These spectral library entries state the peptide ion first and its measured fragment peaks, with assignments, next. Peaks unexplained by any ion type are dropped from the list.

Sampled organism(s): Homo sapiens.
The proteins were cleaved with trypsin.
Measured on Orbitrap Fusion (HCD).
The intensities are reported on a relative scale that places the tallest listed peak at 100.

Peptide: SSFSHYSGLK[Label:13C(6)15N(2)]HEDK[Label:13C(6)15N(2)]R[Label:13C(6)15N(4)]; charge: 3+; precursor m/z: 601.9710
321.236; 100% y2 | 702.361; 35% y5
351.685; 26% y5++ | 741.882; 26% y12++
120.081; 24% imm(F) | 629.839; 23% y10++
185.127; 17% y1 | 565.304; 16% y4
698.869; 15% y11++ M+1 | 1095.618; 15% y9
815.419; 14% y13++ | 611.299; 13% b11-H2O++
698.372; 13% y11++ | 548.310; 12% y9++
596.301; 12% parent-NH3+++ | 543.950; 10% y13+++
258.144; 10% internal SGL | 1258.684; 10% y10
495.258; 9% y12+++ M+1 | 147.076; 8% a2
494.927; 8% y12+++ | 382.134; 7% internal HED
838.485; 7% y6 | 595.966; 7% parent-H2O+++
175.071; 6% b2 | 1008.565; 6% y8
304.130; 6% b3-H2O
Conf.: 0.99

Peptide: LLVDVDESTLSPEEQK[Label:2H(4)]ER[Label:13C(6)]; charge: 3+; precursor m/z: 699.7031
925.497; 100% y7 | 199.180; 93% a2
1012.532; 91% y8 | 227.175; 72% b2
1125.600; 34% y9 | 713.346; 34% y12-NH3++
935.964; 30% y16++ | 886.438; 26% y15++
1226.659; 23% y10 | 187.107; 20% internal VD-CO
1313.696; 20% y11 | 215.102; 19% internal VD
463.250; 17% y7++ | 828.904; 15% y14++
779.377; 14% y13++ | 328.187; 14% internal LVD
314.171; 12% internal VDV | 459.172; 12% internal DVDE
908.479; 12% y7-NH3 | 181.139; 11% y1
245.078; 10% internal DE | 227.102; 10% internal PE
Conf.: 0.99